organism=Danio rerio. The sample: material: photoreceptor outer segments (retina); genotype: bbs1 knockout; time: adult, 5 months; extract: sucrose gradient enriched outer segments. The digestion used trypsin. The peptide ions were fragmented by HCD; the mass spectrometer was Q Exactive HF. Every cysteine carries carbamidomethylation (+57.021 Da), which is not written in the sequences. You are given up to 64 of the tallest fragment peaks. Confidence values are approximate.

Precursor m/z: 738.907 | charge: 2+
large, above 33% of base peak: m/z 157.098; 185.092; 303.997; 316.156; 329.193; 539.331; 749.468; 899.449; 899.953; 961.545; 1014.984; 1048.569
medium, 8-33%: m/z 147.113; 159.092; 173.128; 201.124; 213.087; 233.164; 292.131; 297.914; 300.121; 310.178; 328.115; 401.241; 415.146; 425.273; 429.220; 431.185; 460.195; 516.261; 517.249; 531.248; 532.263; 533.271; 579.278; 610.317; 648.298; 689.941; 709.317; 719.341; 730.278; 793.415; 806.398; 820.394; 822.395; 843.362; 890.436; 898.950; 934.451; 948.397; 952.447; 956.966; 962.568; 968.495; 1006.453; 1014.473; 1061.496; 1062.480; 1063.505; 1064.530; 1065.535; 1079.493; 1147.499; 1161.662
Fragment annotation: 329.193 -> y3, 539.331 -> y5, 749.468 -> y7, 961.545 -> y9, 1048.569 -> y10, 1161.662 -> y11, 201.124 -> b2, 516.261 -> b5, 173.128 -> a2, 300.121 -> internal-SPD
First choice: SLDISPDPIPIPGR
Confidence: 0.99
Next best: none in contention
Modifications: none
Calculated monoisotopic mass: 1475.7984 Da
Bond coverage: 7 of 13
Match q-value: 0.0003
Protein match: GM2 ganglioside activator (gm2a, Q568N7)
Precursor neutral mass: 1475.799 Da
Residues the ladder does not order: S1-L2, P6-D7, P8-I9, P10-I11, P12-R14